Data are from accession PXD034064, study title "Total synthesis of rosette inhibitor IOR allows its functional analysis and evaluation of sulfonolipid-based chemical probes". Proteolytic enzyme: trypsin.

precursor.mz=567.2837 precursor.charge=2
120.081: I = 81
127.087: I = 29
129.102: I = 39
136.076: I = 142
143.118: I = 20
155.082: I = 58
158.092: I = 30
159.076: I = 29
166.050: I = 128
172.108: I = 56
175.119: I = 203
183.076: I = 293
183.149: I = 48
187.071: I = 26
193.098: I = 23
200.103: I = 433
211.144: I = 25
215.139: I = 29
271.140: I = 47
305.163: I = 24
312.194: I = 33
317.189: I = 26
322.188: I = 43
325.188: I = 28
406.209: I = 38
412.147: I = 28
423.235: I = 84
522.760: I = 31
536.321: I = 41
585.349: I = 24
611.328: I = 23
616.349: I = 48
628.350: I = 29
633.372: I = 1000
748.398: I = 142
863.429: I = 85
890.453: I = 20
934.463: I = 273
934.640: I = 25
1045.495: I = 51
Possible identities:
* AQADDPITFR | almost certain, 99%
Molecular formula: C49H76N14O17
Theoretical neutral mass: 1132.5513 Da
Mass error: +1.4 ppm
From protein: Coatomer subunit beta (PTSG_00644, F2TX28)
Protein positions: 665-674
Species: Salpingoeca rosetta
Precursor neutral mass: 1132.553 Da
Order not shown by the fragments: A1-Q2
Assignments: 120.081 -> imm F | 158.092 -> y1-NH3+ | 159.076 -> internal AD-CO | 172.108 -> a2+ | 175.119 -> y1+ | 183.076 -> b2-NH3+ | 183.149 -> internal PI-CO | 187.071 -> internal AD | 200.103 -> b2+ | 211.144 -> internal PI | 215.139 -> internal IT | 271.140 -> b3+ | 305.163 -> y2-NH3+ | 312.194 -> internal PIT | 317.189 -> y5++ | 322.188 -> y2+ | 406.209 -> y3-NH3+ | 423.235 -> y3+ | 522.760 -> y9-H2O++ | 536.321 -> y4+ | 616.349 -> y5-NH3+ | 633.372 -> y5+ | 748.398 -> y6+ | 863.429 -> y7+ | 934.463 -> y8+ | 1045.495 -> y9-NH3+